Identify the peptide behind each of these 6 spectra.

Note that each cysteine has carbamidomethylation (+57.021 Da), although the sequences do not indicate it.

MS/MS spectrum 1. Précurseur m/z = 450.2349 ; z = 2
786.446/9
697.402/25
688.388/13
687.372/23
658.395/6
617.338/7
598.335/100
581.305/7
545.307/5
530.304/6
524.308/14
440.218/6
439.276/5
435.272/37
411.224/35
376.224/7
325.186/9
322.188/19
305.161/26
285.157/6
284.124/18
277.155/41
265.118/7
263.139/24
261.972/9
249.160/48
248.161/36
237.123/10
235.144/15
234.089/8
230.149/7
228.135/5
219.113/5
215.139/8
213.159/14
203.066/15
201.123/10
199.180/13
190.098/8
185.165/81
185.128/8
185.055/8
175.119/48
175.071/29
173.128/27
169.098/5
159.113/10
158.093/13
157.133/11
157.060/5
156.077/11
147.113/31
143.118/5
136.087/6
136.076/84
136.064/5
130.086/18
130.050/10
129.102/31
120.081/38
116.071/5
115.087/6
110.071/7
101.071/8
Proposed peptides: {"DSVYIFR": "confident, 99%"}
Fragment ions:
| m/z | ion |
|---|---|
| 120.08 | imm(F) |
| 136.08 | imm(Y) |
| 158.09 | y1-17 |
| 175.07 | a2 |
| 175.12 | y1 |
| 185.06 | b2-18 |
| 203.07 | b2 |
| 284.12 | b3-18 |
| 305.16 | y2-17 |
| 322.19 | y2 |
| 376.22 | internal-VYI |
| 435.27 | y3 |
| 581.31 | y4-17 |
| 598.34 | y4 |
| 697.40 | y5 |

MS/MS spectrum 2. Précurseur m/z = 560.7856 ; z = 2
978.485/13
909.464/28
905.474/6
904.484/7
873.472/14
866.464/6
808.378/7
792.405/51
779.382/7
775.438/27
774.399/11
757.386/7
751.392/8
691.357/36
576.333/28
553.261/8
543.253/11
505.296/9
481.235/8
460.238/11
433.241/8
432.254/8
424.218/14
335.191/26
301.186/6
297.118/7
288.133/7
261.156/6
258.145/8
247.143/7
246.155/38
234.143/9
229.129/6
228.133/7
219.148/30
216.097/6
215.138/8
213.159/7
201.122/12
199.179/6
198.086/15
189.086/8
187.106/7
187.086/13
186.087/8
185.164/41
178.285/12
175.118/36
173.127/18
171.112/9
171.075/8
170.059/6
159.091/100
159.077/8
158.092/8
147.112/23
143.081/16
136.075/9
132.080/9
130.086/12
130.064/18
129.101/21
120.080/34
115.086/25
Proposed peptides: {"AAWTDAGLTSK": "confident, 99%"}
Fragment ions:
| m/z | ion |
|---|---|
| 115.09 | a2 |
| 129.10 | y1-18 |
| 130.09 | y1-17 |
| 143.08 | b2 |
| 147.11 | y1 |
| 159.09 | imm(W) |
| 234.14 | y2 |
| 335.19 | y3 |
| 481.24 | y9-17^2+ |
| 505.30 | y5 |
| 576.33 | y6 |
| 691.36 | y7 |
| 774.40 | y8-18 |
| 792.41 | y8 |
| 978.49 | y9 |

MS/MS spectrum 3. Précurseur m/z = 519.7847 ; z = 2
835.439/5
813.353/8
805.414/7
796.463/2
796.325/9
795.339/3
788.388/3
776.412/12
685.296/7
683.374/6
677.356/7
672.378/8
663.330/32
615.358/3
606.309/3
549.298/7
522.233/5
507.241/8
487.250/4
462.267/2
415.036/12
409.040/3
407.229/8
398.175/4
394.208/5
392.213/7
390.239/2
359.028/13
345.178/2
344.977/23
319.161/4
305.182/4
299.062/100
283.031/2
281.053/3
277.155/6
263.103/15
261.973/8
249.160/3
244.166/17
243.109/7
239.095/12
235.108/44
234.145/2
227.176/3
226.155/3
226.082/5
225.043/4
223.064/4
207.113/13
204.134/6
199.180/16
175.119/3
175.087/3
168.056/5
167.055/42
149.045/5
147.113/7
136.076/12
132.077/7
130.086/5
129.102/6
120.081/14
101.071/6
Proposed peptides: {"NQIYIYPK": "fairly confident, 90%"}
Fragment ions:
| m/z | ion |
|---|---|
| 101.07 | imm(Q) |
| 129.10 | y1-18 |
| 130.09 | y1-17 |
| 136.08 | imm(Y) |
| 147.11 | y1 |
| 226.08 | b2-17 |
| 226.16 | y2-18 |
| 243.11 | b2 |
| 244.17 | y2 |
| 407.23 | y3 |
| 683.37 | y5 |
| 796.46 | y6 |

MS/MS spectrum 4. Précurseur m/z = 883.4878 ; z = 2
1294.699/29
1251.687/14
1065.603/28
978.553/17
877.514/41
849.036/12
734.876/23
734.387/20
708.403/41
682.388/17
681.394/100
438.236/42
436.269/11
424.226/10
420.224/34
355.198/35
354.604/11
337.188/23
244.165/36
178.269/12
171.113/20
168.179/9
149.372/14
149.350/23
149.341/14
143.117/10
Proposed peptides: {"AVTTVTQSTPVPGPSVPK": "fairly confident, 90%"}
Fragment ions:
| m/z | ion |
|---|---|
| 143.12 | a2 |
| 171.11 | b2 |
| 244.17 | y2 |
| 355.20 | b4-18 |
| 438.24 | internal-PGPSV |
| 681.39 | y7 |
| 877.51 | y9 |
| 978.55 | y10 |
| 1065.60 | y11 |
| 1294.70 | y13 |

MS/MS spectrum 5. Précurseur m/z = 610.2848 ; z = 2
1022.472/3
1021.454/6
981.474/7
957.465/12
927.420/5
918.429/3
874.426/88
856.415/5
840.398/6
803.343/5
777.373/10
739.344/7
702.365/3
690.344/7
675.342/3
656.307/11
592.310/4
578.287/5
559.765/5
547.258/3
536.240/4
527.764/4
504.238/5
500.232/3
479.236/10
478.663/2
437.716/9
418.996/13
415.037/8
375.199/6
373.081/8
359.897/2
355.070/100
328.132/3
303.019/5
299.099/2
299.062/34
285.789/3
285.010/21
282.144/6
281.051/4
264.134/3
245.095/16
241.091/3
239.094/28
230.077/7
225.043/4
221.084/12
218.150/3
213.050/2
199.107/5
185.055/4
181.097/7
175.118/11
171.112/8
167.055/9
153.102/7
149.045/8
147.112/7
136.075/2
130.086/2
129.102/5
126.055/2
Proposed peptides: {"TPM[Oxidation]PSSVEAER": "confident, 99%"}
Fragment ions:
| m/z | ion |
|---|---|
| 171.11 | a2 |
| 175.12 | y1 |
| 181.10 | b2-18 |
| 199.11 | b2 |
| 282.14 | b3-64 |
| 328.13 | b3-18 |
| 375.20 | y3 |
| 437.72 | y8^2+ |
| 500.23 | internal-PSSVE |
| 504.24 | y4 |
| 527.76 | y10-64^2+ |
| 559.77 | y10^2+ |
| 578.29 | prec-64^2+ |
| 690.34 | y6 |
| 777.37 | y7 |
| 856.42 | y8-18 |
| 874.43 | y8 |
| 957.47 | y9-64 |
| 1021.45 | y9 |

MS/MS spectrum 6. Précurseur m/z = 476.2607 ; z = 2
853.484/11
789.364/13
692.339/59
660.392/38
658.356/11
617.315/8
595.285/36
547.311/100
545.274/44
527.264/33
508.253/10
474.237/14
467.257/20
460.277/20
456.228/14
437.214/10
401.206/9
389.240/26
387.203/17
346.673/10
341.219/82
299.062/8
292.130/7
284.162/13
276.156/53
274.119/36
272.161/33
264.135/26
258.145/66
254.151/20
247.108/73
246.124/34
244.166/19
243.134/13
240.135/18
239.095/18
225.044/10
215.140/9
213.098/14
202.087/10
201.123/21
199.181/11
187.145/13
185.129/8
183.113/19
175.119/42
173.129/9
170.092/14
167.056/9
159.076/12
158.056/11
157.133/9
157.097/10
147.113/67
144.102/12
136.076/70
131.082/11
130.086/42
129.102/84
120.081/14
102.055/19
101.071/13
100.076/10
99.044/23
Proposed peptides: {"QYISAIEK": "confident, 99%"}
Fragment ions:
| m/z | ion |
|---|---|
| 101.07 | a1 |
| 102.06 | imm(E) |
| 129.10 | y1-18 |
| 130.09 | y1-17 |
| 131.08 | internal-SA-28 |
| 136.08 | imm(Y) |
| 147.11 | y1 |
| 157.13 | internal-AI-28 |
| 159.08 | internal-SA |
| 173.13 | internal-IS-28 |
| 183.11 | internal-IS-18 |
| 185.13 | internal-AI |
| 201.12 | internal-IS |
| 215.14 | internal-IE-28 |
| 243.13 | internal-IE |
| 254.15 | internal-ISA-18 |
| 258.15 | y2-18 |
| 264.14 | a2 |
| 272.16 | internal-ISA |
| 274.12 | b2-18 |
| 276.16 | y2 |
| 292.13 | b2 |
| 387.20 | b3-18 |
| 389.24 | y3 |
| 401.21 | internal-SAIE |
| 460.28 | y4 |
| 467.26 | prec-18^2+ |
| 474.24 | b4-18 |
| 545.27 | b5-18 |
| 547.31 | y5 |
| 658.36 | b6-18 |
| 660.39 | y6 |

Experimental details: The sample comes from Homo sapiens. Experimental condition: strain: OSU-CLL; material: cells; treatment: alkyne-tagged analog 19; time: 2 h; extract: click-chemistry biotin azide streptavidin pull-down, tryptic digest. Digestion enzyme: trypsin. Which instrument and fragmentation? Orbitrap Fusion Lumos and HCD.